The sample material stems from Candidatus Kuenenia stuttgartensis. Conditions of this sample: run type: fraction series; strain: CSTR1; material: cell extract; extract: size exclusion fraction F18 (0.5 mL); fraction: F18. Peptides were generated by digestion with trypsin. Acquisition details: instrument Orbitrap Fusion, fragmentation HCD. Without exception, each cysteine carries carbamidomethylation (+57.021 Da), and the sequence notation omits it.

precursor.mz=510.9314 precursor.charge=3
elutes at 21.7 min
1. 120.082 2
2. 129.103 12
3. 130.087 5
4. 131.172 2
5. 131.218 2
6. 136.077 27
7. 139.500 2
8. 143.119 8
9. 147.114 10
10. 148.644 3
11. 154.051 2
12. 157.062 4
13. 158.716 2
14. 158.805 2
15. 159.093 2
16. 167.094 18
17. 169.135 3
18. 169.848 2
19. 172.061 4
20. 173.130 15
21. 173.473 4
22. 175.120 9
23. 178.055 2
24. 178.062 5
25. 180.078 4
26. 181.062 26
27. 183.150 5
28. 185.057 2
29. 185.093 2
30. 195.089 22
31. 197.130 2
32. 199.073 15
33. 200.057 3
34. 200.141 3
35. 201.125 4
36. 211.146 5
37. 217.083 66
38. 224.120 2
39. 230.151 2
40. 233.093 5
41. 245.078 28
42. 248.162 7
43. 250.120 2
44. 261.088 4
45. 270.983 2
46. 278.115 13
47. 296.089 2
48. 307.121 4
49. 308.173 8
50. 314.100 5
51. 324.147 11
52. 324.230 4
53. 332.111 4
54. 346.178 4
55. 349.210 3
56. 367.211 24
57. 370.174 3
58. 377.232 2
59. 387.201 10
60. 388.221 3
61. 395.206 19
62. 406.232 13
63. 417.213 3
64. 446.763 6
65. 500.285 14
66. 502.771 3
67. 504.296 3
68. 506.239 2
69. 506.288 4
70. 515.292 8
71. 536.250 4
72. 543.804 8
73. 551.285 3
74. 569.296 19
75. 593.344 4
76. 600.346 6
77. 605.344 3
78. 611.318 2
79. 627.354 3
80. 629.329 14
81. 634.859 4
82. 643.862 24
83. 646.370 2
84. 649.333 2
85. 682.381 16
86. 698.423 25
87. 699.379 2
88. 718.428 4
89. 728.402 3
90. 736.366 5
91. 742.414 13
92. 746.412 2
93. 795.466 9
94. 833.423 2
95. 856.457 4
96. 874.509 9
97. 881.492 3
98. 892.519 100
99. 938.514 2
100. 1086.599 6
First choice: DESLGHPLLYGTTK
Confidence: 0.99
PTMs: none; Elemental formula: C68H107N17O23; Calculated mass: 1529.7726 Da; Precursor mass error: -0.1 ppm; Cleavages seen: 12 of 13; Protein match: Segregation and condensation protein B (scpB, Q1Q5Y6); Location: 139-152; Taxon: Kuenenia stuttgartiensis; Precursor neutral mass: 1529.772 Da; Residues the ladder does not order: D1-E2
Fragment annotation:
y1: 147.114
y2: 248.162
y3: 349.210
y4: 406.232
y5: 569.296
y6: 682.381
y7: 795.466
y8: 892.519
y8++: 446.763
y9++: 515.292
y10: 1086.599
y10++: 543.804
y11++: 600.346
y12++: 643.862
b2: 245.078
b3: 332.111
y1-H2O: 129.103
y1-NH3: 130.087
y2-H2O: 230.151
y4-H2O: 388.221
y5-H2O: 551.285
y8-H2O: 874.509
y9-H2O++: 506.288
y12-H2O++: 634.859
y13-H2O++: 699.379
b3-H2O: 314.100
a2: 217.083
int. GH-CO: 167.094
int. SL-CO: 173.130
int. PL-CO: 183.150
int. GH: 195.089
int. SL: 201.125
int. PL: 211.146
int. LGH: 308.173
int. PLL: 324.230
int. SLGH: 395.206
imm Y: 136.077